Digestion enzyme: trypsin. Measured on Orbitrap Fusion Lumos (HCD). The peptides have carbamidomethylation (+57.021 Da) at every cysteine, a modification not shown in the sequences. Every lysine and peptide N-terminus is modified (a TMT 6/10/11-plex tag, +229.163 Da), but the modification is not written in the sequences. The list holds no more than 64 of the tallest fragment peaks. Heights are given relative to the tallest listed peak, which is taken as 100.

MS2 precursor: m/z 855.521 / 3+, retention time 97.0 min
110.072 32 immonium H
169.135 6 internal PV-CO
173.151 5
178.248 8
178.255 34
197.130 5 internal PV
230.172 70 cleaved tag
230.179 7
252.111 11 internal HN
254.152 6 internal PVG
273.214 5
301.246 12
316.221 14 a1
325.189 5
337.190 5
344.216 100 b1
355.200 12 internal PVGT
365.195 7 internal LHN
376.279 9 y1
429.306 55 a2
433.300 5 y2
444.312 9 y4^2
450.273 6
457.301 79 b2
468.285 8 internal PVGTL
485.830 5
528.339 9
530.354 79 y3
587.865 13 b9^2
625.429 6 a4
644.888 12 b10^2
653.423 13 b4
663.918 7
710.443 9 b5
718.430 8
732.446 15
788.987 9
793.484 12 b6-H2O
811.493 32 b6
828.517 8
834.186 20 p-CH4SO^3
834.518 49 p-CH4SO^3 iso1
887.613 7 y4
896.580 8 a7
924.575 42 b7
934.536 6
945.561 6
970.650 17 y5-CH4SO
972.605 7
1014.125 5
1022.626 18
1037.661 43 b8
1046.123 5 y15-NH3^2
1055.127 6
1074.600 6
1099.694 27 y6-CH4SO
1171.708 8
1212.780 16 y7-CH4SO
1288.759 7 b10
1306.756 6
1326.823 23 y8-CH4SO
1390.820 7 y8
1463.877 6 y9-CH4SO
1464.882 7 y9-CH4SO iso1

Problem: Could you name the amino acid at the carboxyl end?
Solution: Lysine (K)

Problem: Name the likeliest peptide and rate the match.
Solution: NIPVGTLLHNIEM(ox)KPGK (0.99)

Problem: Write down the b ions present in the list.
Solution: b1, b2, b4, b5, b6, b7, b8, b9 and b10.

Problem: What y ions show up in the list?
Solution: y1, y2, y3, y4 and y8.

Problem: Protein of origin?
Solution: Large ribosomal subunit protein uL2 (rplB, B8G1W9), residues 134 to 150.